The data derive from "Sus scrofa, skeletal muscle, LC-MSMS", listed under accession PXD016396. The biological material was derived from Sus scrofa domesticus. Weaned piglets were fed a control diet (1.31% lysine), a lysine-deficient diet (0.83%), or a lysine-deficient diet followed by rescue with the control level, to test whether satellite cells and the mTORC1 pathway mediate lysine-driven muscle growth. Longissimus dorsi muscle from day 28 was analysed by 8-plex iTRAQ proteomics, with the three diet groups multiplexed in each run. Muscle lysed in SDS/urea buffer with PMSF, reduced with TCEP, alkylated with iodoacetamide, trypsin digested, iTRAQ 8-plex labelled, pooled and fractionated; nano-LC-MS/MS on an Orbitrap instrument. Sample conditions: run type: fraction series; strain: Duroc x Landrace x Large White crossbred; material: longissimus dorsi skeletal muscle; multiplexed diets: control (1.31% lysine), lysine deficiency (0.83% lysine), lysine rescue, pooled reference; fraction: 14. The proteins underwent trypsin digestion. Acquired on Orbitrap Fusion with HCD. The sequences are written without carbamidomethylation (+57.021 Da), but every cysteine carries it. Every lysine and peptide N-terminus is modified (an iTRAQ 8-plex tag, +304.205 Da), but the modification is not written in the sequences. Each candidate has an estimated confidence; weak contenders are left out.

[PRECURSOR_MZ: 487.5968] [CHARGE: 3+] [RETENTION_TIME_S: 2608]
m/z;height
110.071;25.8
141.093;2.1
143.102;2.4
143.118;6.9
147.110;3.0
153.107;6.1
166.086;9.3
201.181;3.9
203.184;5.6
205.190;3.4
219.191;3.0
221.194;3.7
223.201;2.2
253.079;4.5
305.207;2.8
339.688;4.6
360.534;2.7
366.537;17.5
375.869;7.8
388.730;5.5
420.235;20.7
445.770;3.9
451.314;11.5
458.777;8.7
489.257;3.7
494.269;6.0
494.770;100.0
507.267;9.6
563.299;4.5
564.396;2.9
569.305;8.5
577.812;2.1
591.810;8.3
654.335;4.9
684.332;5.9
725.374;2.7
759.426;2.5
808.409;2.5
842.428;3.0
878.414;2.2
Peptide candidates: {"DSLRPDHGLF": "almost certain"}
Elemental formula: C58[13C]7H101N18[15N]O19; Theoretical neutral mass: 1459.7726 Da; Precursor mass error: -2.8 ppm; Backbone bonds with an ion: 7 of 9; Precursor neutral mass: 1459.769 Da; Order not fixed by the main ion series: L3-R4, P5-D6
Fragment matches: {"b6++": 494.770, "Imm-H": 110.071, "b1+": 420.235, "b2+": 507.267, "y1+": 166.086, "b8++": 591.810, "b4++": 388.730, "b7++": 563.299, "b2-H2O+": 489.257, "b4-NH3+": 759.426}